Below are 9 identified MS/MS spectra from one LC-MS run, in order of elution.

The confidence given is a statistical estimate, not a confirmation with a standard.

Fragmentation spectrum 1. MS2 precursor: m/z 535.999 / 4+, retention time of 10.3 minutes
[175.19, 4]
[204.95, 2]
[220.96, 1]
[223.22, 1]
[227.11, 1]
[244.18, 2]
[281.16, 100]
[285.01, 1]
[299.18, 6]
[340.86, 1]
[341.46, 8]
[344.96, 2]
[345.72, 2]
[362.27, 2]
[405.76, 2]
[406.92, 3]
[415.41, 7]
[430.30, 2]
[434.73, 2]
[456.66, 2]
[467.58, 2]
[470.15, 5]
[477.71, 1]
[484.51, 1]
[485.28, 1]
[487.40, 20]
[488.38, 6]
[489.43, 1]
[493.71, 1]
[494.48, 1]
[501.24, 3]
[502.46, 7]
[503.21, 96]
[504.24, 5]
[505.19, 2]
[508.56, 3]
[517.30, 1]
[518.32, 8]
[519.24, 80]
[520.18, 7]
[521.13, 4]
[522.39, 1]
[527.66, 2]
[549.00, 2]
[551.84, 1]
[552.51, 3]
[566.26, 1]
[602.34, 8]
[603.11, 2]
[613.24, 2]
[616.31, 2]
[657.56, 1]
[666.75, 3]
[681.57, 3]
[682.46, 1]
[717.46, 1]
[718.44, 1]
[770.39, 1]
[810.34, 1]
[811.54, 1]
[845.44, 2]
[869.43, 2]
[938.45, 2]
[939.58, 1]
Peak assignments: y1 175.19, y5 487.40, y6 602.34, b7 681.57, y5 iso1 488.38, b7 iso1 682.46
Peptide: HRGGSADEGATGEGRTDPASGR
Confidence in the match: good
Modifications: none; Chemical formula: C82H133N33O35; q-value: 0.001; Taxon: Streptomyces lividans

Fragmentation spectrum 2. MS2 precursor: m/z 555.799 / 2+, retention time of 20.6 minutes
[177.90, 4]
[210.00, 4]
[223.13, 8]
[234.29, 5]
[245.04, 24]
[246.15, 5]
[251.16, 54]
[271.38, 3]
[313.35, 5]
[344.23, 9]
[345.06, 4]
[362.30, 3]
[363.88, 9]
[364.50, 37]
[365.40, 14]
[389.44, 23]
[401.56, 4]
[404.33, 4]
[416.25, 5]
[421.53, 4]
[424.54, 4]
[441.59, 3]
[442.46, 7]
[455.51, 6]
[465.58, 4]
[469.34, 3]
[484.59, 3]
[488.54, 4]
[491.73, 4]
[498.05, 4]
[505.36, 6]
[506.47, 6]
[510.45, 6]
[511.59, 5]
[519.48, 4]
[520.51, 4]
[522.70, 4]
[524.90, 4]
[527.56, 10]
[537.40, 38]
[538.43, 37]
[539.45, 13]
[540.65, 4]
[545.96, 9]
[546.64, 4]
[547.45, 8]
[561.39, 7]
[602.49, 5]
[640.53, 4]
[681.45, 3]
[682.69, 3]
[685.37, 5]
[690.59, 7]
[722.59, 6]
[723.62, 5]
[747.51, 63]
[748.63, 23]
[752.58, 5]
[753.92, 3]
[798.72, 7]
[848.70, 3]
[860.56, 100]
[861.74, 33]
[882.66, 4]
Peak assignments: y3 389.44, y5 561.39, y6 690.59, y7 747.51, y8 860.56, b2 251.16, b3 364.50, b4 421.53, b7 722.59, y2-NH3 271.38, y7 iso1 748.63, y8 iso1 861.74
Peptide: LHIGEGDTLR
Confidence in the match: firm
Modifications: none; Chemical formula: C47H79N15O16; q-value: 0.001; Taxon: Streptomyces lividans

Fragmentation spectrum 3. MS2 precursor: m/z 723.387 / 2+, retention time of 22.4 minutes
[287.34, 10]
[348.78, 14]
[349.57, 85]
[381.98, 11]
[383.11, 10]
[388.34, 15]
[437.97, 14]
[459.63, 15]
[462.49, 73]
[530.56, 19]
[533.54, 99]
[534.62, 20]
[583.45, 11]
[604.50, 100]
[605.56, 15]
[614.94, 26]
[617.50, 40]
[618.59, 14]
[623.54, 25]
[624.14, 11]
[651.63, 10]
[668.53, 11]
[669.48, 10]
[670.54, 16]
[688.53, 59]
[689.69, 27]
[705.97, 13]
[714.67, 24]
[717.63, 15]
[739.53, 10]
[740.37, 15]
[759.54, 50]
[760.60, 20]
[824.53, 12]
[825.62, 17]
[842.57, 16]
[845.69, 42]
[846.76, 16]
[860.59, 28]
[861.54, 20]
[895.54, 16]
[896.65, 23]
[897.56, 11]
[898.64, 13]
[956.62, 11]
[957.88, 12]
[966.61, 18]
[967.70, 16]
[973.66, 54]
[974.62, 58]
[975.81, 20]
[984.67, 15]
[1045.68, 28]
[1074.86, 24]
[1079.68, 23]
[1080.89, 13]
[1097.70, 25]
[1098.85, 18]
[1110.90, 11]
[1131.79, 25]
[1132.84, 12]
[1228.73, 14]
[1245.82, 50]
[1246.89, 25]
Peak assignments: y3 349.57, y4 462.49, y5 533.54, y6 604.50, y7 717.63, y8 845.69, y9 973.66, y10 1074.86, y11 1131.79, y12 1245.82, y12++ 623.54, b8 842.57, b10 984.67, b11 1097.70, b6-H2O 583.45, b8-H2O 824.53, b8-NH3 825.62, b9-H2O 895.54, b9-NH3 896.65, b10-H2O 966.61, b11-H2O 1079.68, a3 287.34, prec-H2O++ 714.67, y5 iso1 534.62, y6 iso1 605.56, y8 iso1 846.76, b9-NH3 iso1 897.56, b11 iso1 1098.85, y11 iso1 1132.84, y12 iso1 1246.89
Peptide: TVNGTQQLAALSSR
Confidence in the match: firm
Modifications: none; Chemical formula: C59H104N20O22; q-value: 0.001; Taxon: Streptomyces lividans

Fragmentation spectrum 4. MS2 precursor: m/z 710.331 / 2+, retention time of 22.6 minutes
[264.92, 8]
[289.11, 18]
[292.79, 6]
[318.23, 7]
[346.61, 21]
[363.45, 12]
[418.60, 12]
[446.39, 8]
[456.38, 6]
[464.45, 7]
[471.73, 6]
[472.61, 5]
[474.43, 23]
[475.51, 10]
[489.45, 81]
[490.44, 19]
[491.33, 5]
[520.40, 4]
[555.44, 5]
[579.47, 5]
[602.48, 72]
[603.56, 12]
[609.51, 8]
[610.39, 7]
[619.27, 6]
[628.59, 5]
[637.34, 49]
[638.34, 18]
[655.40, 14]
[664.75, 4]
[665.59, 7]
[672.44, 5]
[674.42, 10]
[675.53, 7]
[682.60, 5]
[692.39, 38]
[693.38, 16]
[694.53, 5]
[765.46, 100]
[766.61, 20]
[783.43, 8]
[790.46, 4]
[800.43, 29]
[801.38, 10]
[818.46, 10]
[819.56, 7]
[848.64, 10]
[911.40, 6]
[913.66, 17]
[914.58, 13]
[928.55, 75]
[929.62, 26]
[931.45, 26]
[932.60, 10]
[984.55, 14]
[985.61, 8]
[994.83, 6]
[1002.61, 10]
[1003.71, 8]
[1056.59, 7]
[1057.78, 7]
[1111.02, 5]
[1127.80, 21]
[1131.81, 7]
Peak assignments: y2 289.11, y4 489.45, y5 602.48, y6 765.46, y7 928.55, y8 1056.59, y9 1127.80, b5 655.40, b6 818.46, b7 931.45, b8 1002.61, b4-H2O 474.43, b5-H2O 637.34, b6-H2O 800.43, b7-H2O 913.66, b8-H2O 984.55, a4 464.45, a6 790.46, b4-H2O iso1 475.51, y4 iso1 490.44, y5 iso1 603.56, y6 iso1 766.61, b7-H2O iso1 914.58, y7 iso1 929.62, b7 iso1 932.60
Peptide: EYAQYYIAENR
Confidence in the match: firm
Modifications: none; Chemical formula: C64H90N16O21; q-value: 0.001; Taxon: Streptomyces lividans

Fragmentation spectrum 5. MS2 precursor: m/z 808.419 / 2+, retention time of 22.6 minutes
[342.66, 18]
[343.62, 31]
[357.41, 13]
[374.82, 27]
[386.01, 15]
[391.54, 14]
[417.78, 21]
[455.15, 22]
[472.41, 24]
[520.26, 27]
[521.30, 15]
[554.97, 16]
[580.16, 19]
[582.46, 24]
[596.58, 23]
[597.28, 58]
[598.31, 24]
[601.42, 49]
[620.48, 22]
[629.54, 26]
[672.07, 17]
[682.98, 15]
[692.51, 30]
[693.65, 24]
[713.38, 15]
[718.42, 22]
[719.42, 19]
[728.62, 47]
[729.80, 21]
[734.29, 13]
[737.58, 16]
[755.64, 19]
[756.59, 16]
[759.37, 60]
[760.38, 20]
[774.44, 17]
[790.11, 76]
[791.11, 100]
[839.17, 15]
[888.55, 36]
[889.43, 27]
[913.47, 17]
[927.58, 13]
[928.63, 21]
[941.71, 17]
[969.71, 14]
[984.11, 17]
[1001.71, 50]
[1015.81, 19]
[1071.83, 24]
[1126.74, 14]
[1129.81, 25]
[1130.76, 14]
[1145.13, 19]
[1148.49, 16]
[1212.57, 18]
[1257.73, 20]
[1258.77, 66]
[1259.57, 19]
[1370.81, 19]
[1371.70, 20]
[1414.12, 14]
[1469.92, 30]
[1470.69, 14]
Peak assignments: y6 728.62, y8 928.63, y9 1015.81, b4 472.41, b5 601.42, b7 759.37, b8 888.55, b9 1001.71, b10 1129.81, b11 1257.73, b12 1370.81, b13 1469.92, y10-H2O 1126.74, y6 iso1 729.80, b7 iso1 760.38, b10 iso1 1130.76
Peptide: ARDEESAEIQQLVK
Confidence in the match: firm
Modifications: none; Chemical formula: C67H114N20O26; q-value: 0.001; Taxon: Streptomyces lividans

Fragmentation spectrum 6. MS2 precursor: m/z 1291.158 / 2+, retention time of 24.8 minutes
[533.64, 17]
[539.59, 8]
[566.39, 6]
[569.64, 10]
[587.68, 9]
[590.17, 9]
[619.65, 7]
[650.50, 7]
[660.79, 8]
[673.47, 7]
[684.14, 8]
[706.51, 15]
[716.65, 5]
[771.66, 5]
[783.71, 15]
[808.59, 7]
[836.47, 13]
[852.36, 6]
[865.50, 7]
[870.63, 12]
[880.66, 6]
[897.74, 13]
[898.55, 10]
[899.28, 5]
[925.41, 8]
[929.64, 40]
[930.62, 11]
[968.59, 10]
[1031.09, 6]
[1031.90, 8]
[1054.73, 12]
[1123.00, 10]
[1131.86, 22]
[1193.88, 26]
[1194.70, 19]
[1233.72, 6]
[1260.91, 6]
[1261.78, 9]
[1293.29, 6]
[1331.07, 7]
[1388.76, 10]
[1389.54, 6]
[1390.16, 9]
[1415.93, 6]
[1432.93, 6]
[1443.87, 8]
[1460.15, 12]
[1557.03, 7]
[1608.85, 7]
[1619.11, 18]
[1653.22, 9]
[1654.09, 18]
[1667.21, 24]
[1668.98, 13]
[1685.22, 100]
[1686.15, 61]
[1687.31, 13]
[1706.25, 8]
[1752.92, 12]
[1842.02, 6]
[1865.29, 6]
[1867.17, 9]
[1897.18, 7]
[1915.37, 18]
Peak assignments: y5 533.64, y9 929.64, y11 1131.86, y12 1260.91, y14 1388.76, y15 1460.15, y18 1685.22, y20 1915.37, b5 539.59, b8 897.74, b11 1123.00, b12 1193.88, b17 1653.22, b19 1865.29, y6-NH3 587.68, y18-H2O 1667.21, y20-H2O 1897.18, b6-NH3 650.50, b8-NH3 880.66, b13-NH3 1233.72, b15-H2O 1432.93, b8 iso1 898.55, y9 iso1 930.62, b12 iso1 1194.70, y18 iso1 1686.15
Peptide: [Gln->pyro-Glu]-QLVTNKTEPGAAGAETTPDLATDVAK
Confidence in the match: good
Modifications: cyclisation to pyroglutamate on the N-terminus; Chemical formula: C110H181N29O42; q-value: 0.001; Taxon: Streptomyces lividans

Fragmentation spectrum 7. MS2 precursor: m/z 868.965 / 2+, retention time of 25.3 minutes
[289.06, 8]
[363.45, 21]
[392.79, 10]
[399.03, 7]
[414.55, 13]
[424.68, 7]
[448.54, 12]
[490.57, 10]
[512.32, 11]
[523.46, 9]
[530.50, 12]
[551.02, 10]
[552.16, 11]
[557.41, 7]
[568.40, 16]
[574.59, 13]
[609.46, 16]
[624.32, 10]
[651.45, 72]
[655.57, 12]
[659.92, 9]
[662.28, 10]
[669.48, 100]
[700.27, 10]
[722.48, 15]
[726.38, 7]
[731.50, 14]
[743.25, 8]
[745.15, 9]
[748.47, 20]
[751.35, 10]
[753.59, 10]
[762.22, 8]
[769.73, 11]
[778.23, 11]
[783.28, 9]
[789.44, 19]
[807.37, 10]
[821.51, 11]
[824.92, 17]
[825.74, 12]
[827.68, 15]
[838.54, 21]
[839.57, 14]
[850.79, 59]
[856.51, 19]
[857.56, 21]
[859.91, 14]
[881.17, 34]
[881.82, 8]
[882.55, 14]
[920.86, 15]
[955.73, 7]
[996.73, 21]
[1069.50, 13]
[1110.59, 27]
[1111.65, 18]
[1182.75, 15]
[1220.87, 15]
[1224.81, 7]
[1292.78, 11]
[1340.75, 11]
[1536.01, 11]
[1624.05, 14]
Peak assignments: y6 669.48, y10 1110.59, b8 856.51, y6-H2O 651.45, b6-H2O 609.46, b8-H2O 838.54, prec-H2O++ 859.91, b8-H2O iso1 839.57, y10 iso1 1111.65
Peptide: IVLDSVDNPDPALVNR
Confidence in the match: good
Modifications: none; Chemical formula: C75H125N21O26; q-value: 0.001; Taxon: Streptomyces lividans

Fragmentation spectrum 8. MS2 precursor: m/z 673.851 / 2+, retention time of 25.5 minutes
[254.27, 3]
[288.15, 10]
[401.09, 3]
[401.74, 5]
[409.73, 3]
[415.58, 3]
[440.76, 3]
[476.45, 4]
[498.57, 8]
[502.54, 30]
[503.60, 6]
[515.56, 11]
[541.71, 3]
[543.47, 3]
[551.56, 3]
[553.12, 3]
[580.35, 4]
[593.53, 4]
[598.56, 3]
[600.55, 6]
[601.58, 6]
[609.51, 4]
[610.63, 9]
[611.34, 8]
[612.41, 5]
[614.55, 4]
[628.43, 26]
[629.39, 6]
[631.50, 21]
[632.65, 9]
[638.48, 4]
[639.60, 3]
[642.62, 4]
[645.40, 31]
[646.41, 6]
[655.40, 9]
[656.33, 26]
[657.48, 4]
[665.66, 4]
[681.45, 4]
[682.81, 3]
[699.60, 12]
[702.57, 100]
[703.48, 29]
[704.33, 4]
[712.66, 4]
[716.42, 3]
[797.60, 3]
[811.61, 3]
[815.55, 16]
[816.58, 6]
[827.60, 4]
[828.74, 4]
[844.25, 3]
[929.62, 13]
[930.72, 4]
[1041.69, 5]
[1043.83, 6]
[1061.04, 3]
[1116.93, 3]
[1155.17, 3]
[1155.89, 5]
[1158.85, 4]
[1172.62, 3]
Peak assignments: y2 288.15, y4 502.54, y5 631.50, y6 702.57, y7 815.55, y8 929.62, y9 1043.83, y10 1158.85, b6 645.40, b7 716.42, b11 1172.62, y7-H2O 797.60, b4-NH3 401.09, b6-NH3 628.43, b7-NH3 699.60, b8-H2O 827.60, b10-H2O 1041.69, y4 iso1 503.60, b6-NH3 iso1 629.39, y5 iso1 632.65, b6 iso1 646.41, y6 iso1 703.48, y7 iso1 816.58, y8 iso1 930.72
Peptide: TSDNNIAETLLR
Confidence in the match: firm
Modifications: none; Chemical formula: C55H95N17O22; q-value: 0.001; Taxon: Streptomyces lividans

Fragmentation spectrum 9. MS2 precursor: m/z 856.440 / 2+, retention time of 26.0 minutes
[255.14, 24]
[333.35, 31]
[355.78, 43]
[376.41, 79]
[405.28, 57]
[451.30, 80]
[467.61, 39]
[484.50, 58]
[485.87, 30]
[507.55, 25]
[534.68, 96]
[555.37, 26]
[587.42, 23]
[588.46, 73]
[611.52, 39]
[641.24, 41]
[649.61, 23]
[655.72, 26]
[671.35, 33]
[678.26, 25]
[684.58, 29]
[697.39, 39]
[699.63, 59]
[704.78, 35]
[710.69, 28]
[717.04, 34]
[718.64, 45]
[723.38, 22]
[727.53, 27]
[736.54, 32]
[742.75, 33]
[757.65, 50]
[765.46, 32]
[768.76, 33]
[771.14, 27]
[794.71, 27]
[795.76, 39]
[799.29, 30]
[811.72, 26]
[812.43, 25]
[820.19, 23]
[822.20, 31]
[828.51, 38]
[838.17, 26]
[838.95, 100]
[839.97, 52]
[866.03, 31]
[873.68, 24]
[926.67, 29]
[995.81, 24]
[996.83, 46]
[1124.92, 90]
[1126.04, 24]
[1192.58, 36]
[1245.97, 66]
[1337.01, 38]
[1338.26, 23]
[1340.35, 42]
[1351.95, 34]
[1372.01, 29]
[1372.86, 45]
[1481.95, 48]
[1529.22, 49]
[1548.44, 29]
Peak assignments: y3 376.41, y5 588.46, y7 873.68, y13 1372.01, b8 655.72, b9 768.76, b11 995.81, b12 1124.92, b14 1337.01, y8-H2O 926.67, a10 811.72, b12 iso1 1126.04
Peptide: AGLVGAADLAREPDPIM[Oxidation]
Confidence in the match: good
Modifications: oxidation on M17; Chemical formula: C73H122N20O25S; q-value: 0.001; Taxon: Streptomyces lividans

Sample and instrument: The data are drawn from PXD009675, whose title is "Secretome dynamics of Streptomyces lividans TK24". Sample source (organism): Streptomyces lividans TK24. The study follows how the secreted proteome of Streptomyces lividans TK24 changes with growth medium and growth phase. Cultures were grown in minimal medium, minimal medium with casamino acids, nutrient broth or phage medium. Culture supernatants were sampled in mid-log, late-log and stationary phase, with biological replicates. Conditions of this sample: strain: TK24; material: culture supernatant (secretome); medium: minimal medium; time: late-log exponential phase; method: in-solution digestion. The proteins underwent trypsin digestion. Fragmentation was carried out by CID. Fragment masses are of low resolution, good to about 0.5 m/z.